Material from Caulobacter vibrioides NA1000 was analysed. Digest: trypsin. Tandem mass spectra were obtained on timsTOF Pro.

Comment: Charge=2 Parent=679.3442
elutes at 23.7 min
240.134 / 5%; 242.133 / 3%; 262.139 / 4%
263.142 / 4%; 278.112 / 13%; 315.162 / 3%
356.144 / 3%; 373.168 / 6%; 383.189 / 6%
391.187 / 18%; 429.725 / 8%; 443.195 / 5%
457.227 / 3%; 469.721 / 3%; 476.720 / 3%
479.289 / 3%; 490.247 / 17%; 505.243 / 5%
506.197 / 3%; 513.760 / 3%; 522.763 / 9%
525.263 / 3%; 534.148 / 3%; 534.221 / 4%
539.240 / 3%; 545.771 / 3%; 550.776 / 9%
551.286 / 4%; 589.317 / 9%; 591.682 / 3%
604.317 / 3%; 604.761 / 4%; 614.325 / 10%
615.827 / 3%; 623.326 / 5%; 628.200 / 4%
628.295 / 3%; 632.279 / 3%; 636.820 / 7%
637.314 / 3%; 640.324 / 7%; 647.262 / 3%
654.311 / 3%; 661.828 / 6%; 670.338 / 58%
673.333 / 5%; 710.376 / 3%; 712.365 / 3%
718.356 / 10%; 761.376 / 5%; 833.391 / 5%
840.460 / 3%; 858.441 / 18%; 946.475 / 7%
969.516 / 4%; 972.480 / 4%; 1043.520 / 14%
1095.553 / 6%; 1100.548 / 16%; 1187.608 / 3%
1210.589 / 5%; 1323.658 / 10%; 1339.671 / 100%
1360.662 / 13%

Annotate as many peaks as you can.
parent-18^2	670.34
y3	391.19
y4	490.25
y10	1100.55
y9	1043.52
y6	718.36
y5	589.32
y10^2	550.78
y8	946.48
b6	640.32
y3-18	373.17
internal-GPID	383.19
y7	833.39
b2-18	240.13
y2	262.14
y9-17^2	513.76
internal-IDEV	457.23
b3	315.16

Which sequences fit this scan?
EKGPIDEVVEDK
Match confidence: secure

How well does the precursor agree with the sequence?
Against the calculated m/z of 679.3459, the error is -2.5 ppm.

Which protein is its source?
HesB protein family (CCNA_01934, A0A0H3C942), residues 65 to 76.

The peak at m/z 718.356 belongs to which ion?
m/z 718.356: y6, the last 6 residues (EVVEDK), charge 1+.